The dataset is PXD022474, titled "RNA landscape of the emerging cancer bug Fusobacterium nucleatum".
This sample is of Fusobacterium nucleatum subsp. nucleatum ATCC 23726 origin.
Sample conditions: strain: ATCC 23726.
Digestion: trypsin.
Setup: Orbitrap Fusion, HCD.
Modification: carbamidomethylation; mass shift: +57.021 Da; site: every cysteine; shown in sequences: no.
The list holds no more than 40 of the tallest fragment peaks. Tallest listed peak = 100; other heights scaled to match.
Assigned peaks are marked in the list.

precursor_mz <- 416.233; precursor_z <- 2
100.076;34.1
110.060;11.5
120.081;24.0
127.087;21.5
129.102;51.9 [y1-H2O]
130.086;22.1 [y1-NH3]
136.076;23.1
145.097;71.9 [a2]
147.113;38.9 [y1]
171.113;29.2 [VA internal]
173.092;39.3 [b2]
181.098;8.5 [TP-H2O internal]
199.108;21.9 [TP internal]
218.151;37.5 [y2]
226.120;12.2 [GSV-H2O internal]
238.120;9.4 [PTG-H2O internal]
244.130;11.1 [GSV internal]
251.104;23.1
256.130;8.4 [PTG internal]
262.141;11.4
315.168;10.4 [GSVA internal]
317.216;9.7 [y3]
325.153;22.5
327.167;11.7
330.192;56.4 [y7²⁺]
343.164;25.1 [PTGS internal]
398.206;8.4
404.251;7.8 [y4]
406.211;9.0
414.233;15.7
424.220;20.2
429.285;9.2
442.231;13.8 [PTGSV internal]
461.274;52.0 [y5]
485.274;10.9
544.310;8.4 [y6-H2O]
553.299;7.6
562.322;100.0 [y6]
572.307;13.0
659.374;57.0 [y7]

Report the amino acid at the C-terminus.
Lysine (K)

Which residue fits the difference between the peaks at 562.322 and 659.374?
Gap of 97.052 observed, consistent with residue mass 97.053 for proline (P).

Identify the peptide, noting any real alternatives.
ATPTGSVAK
ID confidence: 0.99

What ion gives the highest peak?
Peak m/z 562.322 -> y6: the last 6 residues (TGSVAK), charge 1+.